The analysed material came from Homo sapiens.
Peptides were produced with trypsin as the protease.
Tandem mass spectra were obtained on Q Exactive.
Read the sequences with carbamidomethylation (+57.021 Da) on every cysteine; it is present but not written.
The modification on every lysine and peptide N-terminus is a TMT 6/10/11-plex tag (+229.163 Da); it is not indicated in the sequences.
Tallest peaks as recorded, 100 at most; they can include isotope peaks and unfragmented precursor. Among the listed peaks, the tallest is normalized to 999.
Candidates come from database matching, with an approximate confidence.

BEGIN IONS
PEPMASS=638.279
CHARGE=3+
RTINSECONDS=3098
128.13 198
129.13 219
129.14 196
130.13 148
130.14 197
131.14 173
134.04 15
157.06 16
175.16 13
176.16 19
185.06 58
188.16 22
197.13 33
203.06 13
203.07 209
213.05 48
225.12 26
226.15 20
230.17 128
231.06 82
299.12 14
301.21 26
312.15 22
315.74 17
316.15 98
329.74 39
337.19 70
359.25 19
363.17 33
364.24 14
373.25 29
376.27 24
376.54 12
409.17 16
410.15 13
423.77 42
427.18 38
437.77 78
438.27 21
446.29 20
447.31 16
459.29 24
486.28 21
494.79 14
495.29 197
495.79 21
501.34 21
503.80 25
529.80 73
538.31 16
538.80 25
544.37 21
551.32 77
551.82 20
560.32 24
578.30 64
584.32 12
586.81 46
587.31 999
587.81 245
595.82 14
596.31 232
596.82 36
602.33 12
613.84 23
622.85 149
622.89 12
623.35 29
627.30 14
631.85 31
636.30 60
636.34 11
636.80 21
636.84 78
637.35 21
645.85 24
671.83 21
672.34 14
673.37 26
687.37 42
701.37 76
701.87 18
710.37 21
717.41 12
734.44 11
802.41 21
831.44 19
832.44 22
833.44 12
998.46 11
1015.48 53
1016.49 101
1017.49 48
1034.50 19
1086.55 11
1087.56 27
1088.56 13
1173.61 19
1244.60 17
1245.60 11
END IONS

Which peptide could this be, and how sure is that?
AKSEDS[Phospho]DVELS[Phospho]D [good, 95%]

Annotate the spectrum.
y1 134.04
b1 301.21
b2++ 329.74
b3++ 373.25
b4++ 437.77
b5++ 495.29
b7++ 636.30
y2-H3PO4 203.07
y3-H3PO4 316.15
b3-H2O++ 364.24
b5-H2O++ 486.28
b6-H3PO4++ 529.80
b7-H3PO4 1173.61
b7-H3PO4++ 587.31
b7-H2O++ 627.30
b9-H3PO4++ 701.37
tag ion 230.17
reporter ion 128.13
reporter ion 129.13
reporter ion 129.14
reporter ion 130.13
reporter ion 130.14
reporter ion 131.14
b4++ M+1 438.27
b5++ M+1 495.79
b7-H3PO4++ M+1 587.81
b7++ M+1 636.80
b9-H3PO4++ M+1 701.87

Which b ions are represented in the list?
b1, b2, b3, b4, b5 and b7.

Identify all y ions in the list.
y1.

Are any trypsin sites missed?
The peptide has 1, after K2.

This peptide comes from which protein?
Zinc finger MYM-type protein 4 (ZMYM4, Q5VZL5), residues 1537 to 1548.